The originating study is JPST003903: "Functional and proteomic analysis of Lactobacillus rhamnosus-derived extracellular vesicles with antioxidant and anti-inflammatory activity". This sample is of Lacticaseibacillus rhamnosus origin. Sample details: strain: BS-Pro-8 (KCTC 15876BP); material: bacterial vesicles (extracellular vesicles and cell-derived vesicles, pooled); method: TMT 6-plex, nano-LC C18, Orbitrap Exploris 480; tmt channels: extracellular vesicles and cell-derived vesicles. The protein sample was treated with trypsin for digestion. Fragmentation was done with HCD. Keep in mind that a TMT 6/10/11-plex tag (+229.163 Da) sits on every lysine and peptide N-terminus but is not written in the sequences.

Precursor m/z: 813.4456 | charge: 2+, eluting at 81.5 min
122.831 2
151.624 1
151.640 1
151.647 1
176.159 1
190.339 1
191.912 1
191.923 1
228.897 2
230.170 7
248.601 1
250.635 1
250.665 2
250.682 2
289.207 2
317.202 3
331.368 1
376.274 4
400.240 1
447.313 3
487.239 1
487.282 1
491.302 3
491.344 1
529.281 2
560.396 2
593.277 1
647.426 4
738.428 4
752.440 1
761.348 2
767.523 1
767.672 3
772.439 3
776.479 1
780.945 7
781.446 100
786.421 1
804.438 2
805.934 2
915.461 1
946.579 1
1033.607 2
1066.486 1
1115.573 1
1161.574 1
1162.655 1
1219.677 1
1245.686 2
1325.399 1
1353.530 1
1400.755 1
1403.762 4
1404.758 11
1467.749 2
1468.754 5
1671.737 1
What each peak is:
376.274  y1 +K
447.313  y2 +A
560.396  y3 +L
647.426  y4 +S
776.479  y5 +E
946.579  y7 +GL
1033.607  y8 +S
1162.655  y9 +E
317.202  b1 +S
593.277  b3 +M[+15.9949]E
1066.486  b8
1245.686  y10-CH4SO
400.240  b2-CH4SO
529.281  b3-CH4SO
786.421  b6-CH4SO
915.461  b7-CH4SO
1115.573  b9-CH4SO
1161.574  b9-H2O
289.207  a1
781.446  parent-CH4SO^2+
804.438  parent-H2O^2+
230.170  whole tag
Peptide matches: {"SM[+15.9949]ESGLESLAK": "90%"}
Modified residues: oxidation on M2; Neutral mass: 1624.877 Da; Stretches of unproven order: G5-L6